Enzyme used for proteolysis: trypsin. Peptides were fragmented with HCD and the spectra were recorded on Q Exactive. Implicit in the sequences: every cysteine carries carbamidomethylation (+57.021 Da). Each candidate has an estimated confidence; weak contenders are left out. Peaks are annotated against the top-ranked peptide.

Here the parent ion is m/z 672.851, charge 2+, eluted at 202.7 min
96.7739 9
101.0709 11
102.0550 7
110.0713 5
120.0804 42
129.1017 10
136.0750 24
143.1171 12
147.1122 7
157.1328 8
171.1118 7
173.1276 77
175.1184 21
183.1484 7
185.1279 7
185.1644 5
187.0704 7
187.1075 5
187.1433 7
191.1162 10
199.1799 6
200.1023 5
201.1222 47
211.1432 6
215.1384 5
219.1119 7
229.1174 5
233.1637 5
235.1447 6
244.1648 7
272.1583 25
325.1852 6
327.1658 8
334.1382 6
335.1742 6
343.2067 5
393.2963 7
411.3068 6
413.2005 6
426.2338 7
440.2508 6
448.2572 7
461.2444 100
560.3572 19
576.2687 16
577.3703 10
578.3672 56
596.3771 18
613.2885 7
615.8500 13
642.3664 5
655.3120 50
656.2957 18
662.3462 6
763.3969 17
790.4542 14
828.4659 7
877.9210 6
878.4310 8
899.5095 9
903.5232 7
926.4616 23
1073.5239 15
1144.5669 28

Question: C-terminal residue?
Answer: Lysine, K.

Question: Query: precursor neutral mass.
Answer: Taking the proton mass 1.00728 off the m/z and then multiplying by 2 gives 1343.687 Da.

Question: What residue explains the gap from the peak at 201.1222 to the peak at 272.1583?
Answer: Measured gap 71.0361 versus residue mass 71.0371: a match to alanine (A).

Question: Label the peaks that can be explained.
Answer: y1 +K = 147.11, y3 +GM = 335.17, y4 +L = 448.26, y6 +DV = 662.35, y7 +T = 763.40, y8 +Y = 926.46, y9 +F = 1073.52, y10 +A = 1144.57, b2 +SI = 201.12, b3 +A = 272.16, y1-18 = 129.10, a2 = 173.13, a3 = 244.16, immonium F = 120.08, immonium Y = 136.08

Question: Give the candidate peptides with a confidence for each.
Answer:
  SIAFYTDVLGMK 90%

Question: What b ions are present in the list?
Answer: b2 and b3.